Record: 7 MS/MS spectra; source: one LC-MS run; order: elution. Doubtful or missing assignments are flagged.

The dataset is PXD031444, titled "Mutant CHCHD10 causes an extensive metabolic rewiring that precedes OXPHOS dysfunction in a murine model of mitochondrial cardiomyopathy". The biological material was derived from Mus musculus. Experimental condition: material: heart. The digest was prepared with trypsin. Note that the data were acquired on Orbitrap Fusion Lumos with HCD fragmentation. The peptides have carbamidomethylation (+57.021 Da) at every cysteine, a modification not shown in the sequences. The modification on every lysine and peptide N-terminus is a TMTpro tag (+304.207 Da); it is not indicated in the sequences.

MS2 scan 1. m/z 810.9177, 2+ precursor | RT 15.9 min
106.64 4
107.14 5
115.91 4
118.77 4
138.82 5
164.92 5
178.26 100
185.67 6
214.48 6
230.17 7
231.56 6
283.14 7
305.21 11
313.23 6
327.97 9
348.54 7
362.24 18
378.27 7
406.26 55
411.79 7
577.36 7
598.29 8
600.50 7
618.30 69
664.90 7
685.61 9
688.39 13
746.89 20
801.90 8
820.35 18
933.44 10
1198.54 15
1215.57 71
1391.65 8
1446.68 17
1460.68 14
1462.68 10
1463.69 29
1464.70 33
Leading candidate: TPGQLSDNNSRQ
Conf.: 80%
Assignments: int(PGQ) 283.14; cleaved tag 305.21; a1 378.27; b1 406.26; y5 618.30; b4 688.39; parent-H2O++ 801.90; y7 820.35; y8 933.44; y11-NH3 1198.54; y11 1215.57

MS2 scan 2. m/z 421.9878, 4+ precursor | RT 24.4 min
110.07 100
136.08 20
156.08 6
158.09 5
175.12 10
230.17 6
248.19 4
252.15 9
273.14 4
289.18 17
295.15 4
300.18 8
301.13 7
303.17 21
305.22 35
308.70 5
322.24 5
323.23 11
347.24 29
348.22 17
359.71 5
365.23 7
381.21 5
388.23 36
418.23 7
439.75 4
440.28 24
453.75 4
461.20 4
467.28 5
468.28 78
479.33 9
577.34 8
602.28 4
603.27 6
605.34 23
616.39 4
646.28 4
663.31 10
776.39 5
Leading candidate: no peptide assigned

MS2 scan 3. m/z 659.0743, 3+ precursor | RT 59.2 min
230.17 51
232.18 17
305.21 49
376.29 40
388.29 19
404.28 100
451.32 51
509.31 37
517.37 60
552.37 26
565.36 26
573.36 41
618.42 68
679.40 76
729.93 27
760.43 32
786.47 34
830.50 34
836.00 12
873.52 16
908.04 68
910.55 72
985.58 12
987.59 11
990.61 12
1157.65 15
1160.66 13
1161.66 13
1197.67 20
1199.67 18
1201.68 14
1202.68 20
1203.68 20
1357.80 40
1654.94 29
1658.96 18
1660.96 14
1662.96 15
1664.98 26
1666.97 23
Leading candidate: VLNAQFKDK
Conf.: 45%
Assignments: cleaved tag 305.21; a1 376.29; b1 404.28; y1 451.32; b2 517.37; y4++ 573.36; y7++ 729.93; y8++ 786.47

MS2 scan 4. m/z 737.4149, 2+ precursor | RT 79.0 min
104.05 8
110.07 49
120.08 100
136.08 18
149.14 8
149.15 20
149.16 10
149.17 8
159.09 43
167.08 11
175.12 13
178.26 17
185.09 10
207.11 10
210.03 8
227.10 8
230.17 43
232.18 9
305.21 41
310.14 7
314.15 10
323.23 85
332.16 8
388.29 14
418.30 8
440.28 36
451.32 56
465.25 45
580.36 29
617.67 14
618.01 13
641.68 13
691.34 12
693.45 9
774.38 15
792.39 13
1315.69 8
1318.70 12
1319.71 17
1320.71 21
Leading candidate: unassigned

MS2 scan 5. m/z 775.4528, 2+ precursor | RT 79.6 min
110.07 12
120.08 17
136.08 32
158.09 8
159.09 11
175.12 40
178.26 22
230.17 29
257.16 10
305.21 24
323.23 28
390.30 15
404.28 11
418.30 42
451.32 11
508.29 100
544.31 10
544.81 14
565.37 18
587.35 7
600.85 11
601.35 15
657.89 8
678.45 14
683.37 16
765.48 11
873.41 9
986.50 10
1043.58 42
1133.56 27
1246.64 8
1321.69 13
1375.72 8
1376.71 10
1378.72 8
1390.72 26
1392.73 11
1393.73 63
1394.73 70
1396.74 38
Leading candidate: no confident match
Seems to contain ions of: LFLSYDYAVR/2 at m/z 775.93, with y1 175.12; y4 508.29; b2 565.37; b3 678.45; b4 765.48; y7 873.41; y8 986.50; b6 1043.58; y9 1133.56

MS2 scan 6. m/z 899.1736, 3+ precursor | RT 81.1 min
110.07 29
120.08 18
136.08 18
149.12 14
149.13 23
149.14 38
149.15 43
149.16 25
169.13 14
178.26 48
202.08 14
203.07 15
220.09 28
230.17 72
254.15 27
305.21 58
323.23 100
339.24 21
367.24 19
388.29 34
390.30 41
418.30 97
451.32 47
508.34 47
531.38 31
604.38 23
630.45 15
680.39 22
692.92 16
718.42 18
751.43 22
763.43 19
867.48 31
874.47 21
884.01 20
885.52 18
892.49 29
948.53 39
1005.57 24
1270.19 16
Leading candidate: not identified

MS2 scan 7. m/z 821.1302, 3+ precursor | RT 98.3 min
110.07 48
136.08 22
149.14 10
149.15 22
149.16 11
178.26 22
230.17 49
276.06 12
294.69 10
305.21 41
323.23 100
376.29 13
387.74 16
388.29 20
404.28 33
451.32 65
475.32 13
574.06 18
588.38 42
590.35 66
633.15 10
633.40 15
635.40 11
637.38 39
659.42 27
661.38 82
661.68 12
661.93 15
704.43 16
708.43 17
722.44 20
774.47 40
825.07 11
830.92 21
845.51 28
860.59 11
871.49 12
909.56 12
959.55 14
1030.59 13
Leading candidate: unidentified